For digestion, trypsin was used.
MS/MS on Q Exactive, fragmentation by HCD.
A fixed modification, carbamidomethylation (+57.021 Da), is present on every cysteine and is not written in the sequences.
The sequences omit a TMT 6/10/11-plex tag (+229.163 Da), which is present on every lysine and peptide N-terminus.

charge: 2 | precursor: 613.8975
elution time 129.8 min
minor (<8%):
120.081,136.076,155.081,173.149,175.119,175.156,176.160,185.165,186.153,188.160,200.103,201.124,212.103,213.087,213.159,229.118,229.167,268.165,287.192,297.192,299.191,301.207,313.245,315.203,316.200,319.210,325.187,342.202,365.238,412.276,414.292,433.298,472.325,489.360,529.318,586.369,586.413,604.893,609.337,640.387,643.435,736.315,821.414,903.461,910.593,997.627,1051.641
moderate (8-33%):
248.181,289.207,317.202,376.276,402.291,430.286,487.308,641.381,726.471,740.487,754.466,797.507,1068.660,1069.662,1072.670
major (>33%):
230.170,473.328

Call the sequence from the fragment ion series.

The precursor's neutral mass is 1225.780 Da, given m/z 613.8975 and charge 2+.

Reading from the C-terminal end, the y series starts at water plus a proton (19.018):
y1 376.276: +357.258 = K(+229.16)
y2 473.328: +97.052 = P
y3 586.413: +113.085 = L/I
y4 643.435: +57.022 = G
y5 740.487: +97.052 = P
y6 797.507: +57.020 = G
y7 910.593: +113.086 = L/I
Last y ion to whole peptide (MH+): 316.19 = S with the terminal +229.16

From the N-terminus, the b series, with one proton (1.007) as its origin:
b1 317.202: +316.195 = S with the terminal +229.16
b2 430.286: +113.084 = L/I
b3 487.308: +57.022 = G
b5 641.381: +154.073 = a gap, perhaps G + P
b6 754.466: +113.085 = L/I
From the last b ion to the whole peptide (MH+ - H2O): 454.31 = a gap, perhaps K(+229.16) + P

Matched peptide: SIGPGLPK. Calculated mass: 1225.780 Da. The mass differences alone cannot distinguish L from I.

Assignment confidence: secure
Labelled peaks:
376.28	y1
473.33	y2
586.41	y3
643.44	y4
740.49	y5
797.51	y6
910.59	y7
317.20	b1
430.29	b2
487.31	b3
641.38	b5
754.47	b6
412.28	b2-H2O
289.21	a1
402.29	a2
726.47	a6
604.89	prec-H2O++
155.08	internal GP
212.10	internal GPG
268.17	internal IGP
325.19	internal IGPG
230.17	whole tag